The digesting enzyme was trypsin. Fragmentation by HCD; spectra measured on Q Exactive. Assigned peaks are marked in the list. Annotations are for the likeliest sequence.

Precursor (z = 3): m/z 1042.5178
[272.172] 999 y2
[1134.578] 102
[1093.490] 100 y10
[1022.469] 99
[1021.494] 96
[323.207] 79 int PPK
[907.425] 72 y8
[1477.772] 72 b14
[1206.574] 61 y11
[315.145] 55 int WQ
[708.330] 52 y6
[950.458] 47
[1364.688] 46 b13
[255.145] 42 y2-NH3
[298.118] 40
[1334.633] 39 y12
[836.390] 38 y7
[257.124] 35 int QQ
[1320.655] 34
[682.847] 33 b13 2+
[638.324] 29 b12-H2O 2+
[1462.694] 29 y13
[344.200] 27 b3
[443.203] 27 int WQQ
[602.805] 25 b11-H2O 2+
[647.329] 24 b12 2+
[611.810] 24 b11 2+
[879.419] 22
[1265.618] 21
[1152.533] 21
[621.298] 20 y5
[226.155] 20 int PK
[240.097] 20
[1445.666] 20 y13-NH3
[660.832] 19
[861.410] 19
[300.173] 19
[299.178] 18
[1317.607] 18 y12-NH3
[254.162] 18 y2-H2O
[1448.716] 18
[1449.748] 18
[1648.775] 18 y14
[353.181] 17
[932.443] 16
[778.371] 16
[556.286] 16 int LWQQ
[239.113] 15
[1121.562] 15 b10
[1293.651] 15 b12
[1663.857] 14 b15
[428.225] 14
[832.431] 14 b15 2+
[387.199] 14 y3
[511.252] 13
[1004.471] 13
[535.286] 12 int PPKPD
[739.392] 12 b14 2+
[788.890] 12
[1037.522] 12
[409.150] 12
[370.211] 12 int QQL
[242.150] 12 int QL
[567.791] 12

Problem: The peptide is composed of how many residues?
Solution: The peptide has 28 residues.

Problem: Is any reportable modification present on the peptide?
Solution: The answer is no.

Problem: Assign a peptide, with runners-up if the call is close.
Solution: IVMPPKPDENTAALWQQLADAQSSFDPR (prob. 99%)

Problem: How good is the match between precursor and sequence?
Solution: Against the calculated m/z of 1042.5169, the error is +0.9 ppm.

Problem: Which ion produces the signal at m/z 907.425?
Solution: Identity of m/z 907.425: y8 - the last 8 residues (AQSSFDPR), charge 1+.

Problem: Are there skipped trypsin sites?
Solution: Zero.

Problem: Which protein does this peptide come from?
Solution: Curved DNA-binding protein (cbpA, Q7AFV7), residues 273 to 300.